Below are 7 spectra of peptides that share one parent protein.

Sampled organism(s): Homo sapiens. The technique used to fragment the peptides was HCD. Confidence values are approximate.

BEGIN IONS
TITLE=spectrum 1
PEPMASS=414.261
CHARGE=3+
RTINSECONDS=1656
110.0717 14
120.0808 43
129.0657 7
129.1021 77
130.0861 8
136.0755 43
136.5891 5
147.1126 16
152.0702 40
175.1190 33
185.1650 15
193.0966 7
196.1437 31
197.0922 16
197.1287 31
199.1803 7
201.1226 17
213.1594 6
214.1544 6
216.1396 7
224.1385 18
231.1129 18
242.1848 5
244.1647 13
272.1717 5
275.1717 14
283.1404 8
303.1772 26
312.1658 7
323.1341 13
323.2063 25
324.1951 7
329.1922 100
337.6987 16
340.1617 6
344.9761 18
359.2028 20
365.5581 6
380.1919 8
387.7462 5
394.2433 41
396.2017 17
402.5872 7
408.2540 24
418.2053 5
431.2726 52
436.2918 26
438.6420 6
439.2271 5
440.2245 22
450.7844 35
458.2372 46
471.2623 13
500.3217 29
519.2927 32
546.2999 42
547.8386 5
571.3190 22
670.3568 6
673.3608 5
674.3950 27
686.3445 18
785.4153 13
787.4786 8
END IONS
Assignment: QIVLLKDQRK
Posterior probability: 0.99
Assigned peaks: 147.11 [y1 +K], 431.27 [y3 +QR], 216.14 [y3^2+], 546.30 [y4 +D], 674.40 [y5 +K], 337.70 [y5^2+], 787.48 [y6 +L], 394.24 [y6^2+], 450.78 [y7^2+ +L], 500.32 [y8^2+ +V], 547.84 [b9^2+], 129.10 [y1-18], 130.09 [y1-17], 224.14 [b2-18], 323.21 [b3-18], 324.20 [b3-17], 436.29 [b4-18], 214.15 [a2]

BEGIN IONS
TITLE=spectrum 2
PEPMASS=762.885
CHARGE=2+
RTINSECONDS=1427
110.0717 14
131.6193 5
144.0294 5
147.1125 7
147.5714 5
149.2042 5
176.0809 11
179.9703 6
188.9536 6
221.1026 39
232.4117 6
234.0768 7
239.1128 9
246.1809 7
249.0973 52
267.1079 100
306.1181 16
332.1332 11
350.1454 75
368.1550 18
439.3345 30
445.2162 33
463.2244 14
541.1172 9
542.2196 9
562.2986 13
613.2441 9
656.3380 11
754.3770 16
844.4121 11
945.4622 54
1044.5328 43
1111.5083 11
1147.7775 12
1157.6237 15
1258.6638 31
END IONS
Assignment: EHTLVTTSHDASVK
Posterior probability: 0.99
Assigned peaks: 147.11 [y1 +K], 246.18 [y2 +V], 656.34 [y6], 844.41 [y8 +TS], 945.46 [y9 +T], 1044.53 [y10 +V], 1157.62 [y11 +L], 1258.66 [y12 +T], 267.11 [b2 +EH], 368.16 [b3 +T], 249.10 [b2-18], 350.15 [b3-18], 463.22 [b4-18], 562.30 [b5-18], 239.11 [a2], 754.38 [precursor-17^2+], 110.07 [immonium H]

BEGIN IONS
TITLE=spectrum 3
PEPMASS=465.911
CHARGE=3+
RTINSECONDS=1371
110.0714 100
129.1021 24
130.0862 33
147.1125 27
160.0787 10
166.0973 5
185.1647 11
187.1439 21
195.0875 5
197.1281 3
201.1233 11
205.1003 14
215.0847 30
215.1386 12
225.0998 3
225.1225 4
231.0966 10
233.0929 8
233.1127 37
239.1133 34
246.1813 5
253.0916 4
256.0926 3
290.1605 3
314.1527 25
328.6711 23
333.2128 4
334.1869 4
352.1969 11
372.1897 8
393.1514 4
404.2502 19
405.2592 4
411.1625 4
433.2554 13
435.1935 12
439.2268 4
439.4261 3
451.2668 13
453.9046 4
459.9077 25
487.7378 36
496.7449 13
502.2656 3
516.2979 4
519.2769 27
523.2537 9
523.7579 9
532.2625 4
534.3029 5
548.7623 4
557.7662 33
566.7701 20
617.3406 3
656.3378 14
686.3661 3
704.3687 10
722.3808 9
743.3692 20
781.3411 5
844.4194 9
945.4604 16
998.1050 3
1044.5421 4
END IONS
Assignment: HTLVTTSHDASVK
Posterior probability: 0.99
Assigned peaks: 147.11 [y1 +K], 246.18 [y2 +V], 333.21 [y3 +S], 404.25 [y4 +A], 519.28 [y5 +D], 656.34 [y6 +H], 328.67 [y6^2+], 743.37 [y7 +S], 372.19 [y7^2+], 844.42 [y8 +T], 945.46 [y9 +T], 1044.54 [y10 +V], 239.11 [b2 +HT], 352.20 [b3 +L], 451.27 [b4 +V], 439.23 [b8^2+], 496.74 [b9^2+ +D], 532.26 [b10^2+ +A], 129.10 [y1-18], 130.09 [y1-17], 334.19 [b3-18], 433.26 [b4-18], 534.30 [b5-18], 722.38 [b7-18], 487.74 [b9-18^2+], 523.25 [b10-18^2+], 566.77 [b11-18^2+], 459.91 [precursor-18^3+], 187.14 [int. TL-28], 197.13 [int. TL-18], 201.12 [int. VT], 215.14 [int. TL], 225.10 [int. SH], 253.09 [int. HD], 411.16 [int. SHDA], 110.07 [immonium H], 523.76 [b10-18^2+ M+1]

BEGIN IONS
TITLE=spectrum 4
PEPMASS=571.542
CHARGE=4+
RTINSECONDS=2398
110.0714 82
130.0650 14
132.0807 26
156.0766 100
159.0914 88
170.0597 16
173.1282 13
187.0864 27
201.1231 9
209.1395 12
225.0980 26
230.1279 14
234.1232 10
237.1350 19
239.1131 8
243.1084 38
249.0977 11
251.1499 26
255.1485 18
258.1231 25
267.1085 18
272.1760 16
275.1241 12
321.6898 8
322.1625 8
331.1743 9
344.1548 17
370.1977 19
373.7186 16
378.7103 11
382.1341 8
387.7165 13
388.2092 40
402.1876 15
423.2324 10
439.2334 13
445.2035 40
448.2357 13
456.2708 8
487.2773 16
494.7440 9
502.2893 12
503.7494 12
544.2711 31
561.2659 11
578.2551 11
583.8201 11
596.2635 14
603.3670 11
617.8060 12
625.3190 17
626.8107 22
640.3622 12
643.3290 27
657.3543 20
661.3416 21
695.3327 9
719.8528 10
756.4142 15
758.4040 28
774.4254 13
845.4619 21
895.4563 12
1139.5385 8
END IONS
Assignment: LHHVSSLAWLDEHTLVTTSH
Posterior probability: 0.99
Assigned peaks: 156.08 [y1 +H], 243.11 [y2 +S], 344.15 [y3 +T], 445.20 [y4 +T], 544.27 [y5 +V], 657.35 [y6 +L], 758.40 [y7 +T], 895.46 [y8 +H], 448.24 [y8^2+], 1139.54 [y10 +DE], 626.81 [y11^2+ +L], 719.85 [y12^2+ +W], 251.15 [b2 +LH], 388.21 [b3 +H], 487.28 [b4 +V], 661.34 [b6 +SS], 331.17 [b6^2+], 774.43 [b7 +L], 387.72 [b7^2+], 845.46 [b8 +A], 423.23 [b8^2+], 225.10 [y2-18], 439.23 [y8-18^2+], 503.75 [y9-18^2+], 561.27 [y10-18^2+], 617.81 [y11-18^2+], 370.20 [b3-18], 643.33 [b6-18], 756.41 [b7-18], 378.71 [b7-18^2+], 173.13 [int. SL-28], 201.12 [int. SL], 209.14 [int. HV-28], 230.13 [int. AW-28], 237.14 [int. HV], 239.11 [int. HT], 249.10 [int. EH-18], 258.12 [int. AW], 267.11 [int. EH], 275.12 [int. HH], 382.13 [int. DEH], 110.07 [immonium H], 159.09 [immonium W]

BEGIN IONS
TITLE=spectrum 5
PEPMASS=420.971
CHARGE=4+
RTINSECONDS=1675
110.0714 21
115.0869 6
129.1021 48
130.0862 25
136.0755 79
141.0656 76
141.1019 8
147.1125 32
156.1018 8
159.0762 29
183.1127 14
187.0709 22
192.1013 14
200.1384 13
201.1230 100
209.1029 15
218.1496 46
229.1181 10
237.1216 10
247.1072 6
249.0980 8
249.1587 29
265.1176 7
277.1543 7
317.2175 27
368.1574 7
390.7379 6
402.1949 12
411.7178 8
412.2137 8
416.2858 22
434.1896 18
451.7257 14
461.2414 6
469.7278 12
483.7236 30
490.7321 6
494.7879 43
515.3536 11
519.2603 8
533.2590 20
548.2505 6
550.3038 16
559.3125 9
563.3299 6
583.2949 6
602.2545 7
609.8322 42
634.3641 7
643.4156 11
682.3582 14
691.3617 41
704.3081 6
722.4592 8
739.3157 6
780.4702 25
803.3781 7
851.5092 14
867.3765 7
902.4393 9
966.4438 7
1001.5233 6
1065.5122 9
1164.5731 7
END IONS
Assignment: ADIYTEHAHQVVVAK
Posterior probability: 0.99
Assigned peaks: 147.11 [y1 +K], 218.15 [y2 +A], 317.22 [y3 +V], 416.29 [y4 +V], 515.35 [y5 +V], 643.42 [y6 +Q], 780.47 [y7 +H], 390.74 [y7^2+], 851.51 [y8 +A], 494.79 [y9^2+ +H], 559.31 [y10^2+ +E], 609.83 [y11^2+ +T], 691.36 [y12^2+ +Y], 461.24 [y12^3+], 187.07 [b2 +AD], 129.10 [y1-18], 130.09 [y1-17], 200.14 [y2-18], 201.12 [y2-17], 550.30 [y10-18^2+], 682.36 [y12-18^2+], 159.08 [a2], 209.10 [int. HA], 229.12 [int. DI], 237.12 [int. YT-28], 247.11 [int. YT-18], 249.16 [int. IY-28], 265.12 [int. YT], 277.15 [int. IY], 368.16 [int. TEH], 110.07 [immonium H], 136.08 [immonium Y]

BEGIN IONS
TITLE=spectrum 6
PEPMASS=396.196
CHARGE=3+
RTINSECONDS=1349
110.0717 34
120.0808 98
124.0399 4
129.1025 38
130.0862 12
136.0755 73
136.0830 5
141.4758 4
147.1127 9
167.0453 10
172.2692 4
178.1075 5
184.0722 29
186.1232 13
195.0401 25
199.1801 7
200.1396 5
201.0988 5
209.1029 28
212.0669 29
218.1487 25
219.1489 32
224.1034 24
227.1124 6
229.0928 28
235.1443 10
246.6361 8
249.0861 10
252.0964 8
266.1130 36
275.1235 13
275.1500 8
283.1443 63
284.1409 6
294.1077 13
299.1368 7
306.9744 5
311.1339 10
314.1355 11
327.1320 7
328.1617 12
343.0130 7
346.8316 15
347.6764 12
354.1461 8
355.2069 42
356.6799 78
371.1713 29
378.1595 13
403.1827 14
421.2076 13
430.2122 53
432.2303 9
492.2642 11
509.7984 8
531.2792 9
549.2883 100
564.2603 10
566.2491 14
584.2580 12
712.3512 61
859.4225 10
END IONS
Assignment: NNVFYGHHAK
Posterior probability: 0.99
Assigned peaks: 147.11 [y1 +K], 218.15 [y2 +A], 355.21 [y3 +H], 178.11 [y3^2+], 492.26 [y4 +H], 246.64 [y4^2+], 549.29 [y5 +G], 275.15 [y5^2+], 712.35 [y6 +Y], 356.68 [y6^2+], 859.42 [y7 +F], 430.21 [y7^2+], 229.09 [b2 +NN], 328.16 [b3 +V], 129.10 [y1-18], 130.09 [y1-17], 200.14 [y2-18], 212.07 [b2-17], 311.13 [b3-17], 201.10 [a2], 209.10 [int. HA], 275.12 [int. HH], 403.18 [int. GHHA], 110.07 [immonium H], 120.08 [immonium F], 136.08 [immonium Y]

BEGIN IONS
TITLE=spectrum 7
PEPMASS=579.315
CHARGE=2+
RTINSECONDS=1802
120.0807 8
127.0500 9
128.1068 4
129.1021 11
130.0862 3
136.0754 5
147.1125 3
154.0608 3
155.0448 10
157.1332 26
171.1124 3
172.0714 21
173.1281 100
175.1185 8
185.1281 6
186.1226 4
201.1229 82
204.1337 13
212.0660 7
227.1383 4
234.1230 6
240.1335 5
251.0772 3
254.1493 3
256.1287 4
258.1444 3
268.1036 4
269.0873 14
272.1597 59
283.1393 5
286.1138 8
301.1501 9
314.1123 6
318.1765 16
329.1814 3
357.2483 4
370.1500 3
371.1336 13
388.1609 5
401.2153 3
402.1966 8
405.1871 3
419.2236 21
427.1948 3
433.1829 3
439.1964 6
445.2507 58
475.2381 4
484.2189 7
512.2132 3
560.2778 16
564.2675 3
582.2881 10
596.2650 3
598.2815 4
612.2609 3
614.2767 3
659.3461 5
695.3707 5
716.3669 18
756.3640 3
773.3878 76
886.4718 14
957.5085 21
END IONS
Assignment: TVAIGGVDGNVR
Posterior probability: 0.99
Assigned peaks: 175.12 [y1 +R], 445.25 [y4 +GNV], 560.28 [y5 +D], 659.35 [y6 +V], 716.37 [y7 +G], 773.39 [y8 +G], 886.47 [y9 +I], 957.51 [y10 +A], 201.12 [b2 +TV], 272.16 [b3 +A], 756.36 [y8-17], 254.15 [b3-18], 695.37 [b8-18], 173.13 [a2], 157.13 [int. AI-28], 171.11 [int. VA], 172.07 [int. GN], 185.13 [int. AI]

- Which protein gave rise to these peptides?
  WD repeat-containing protein 1 (WDR1, O75083).

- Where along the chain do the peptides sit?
  ADIYTEHAHQVVVAK (51-65), QIVLLKDQRK (428-437), TVAIGGVDGNVR (459-470), NNVFYGHHAK (525-534), LHHVSSLAWLDEHTLVTTSH (576-595), EHTLVTTSHDASVK (587-600), HTLVTTSHDASVK (588-600).

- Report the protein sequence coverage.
  The protein has 606 residues and they cover 72 of them (12%).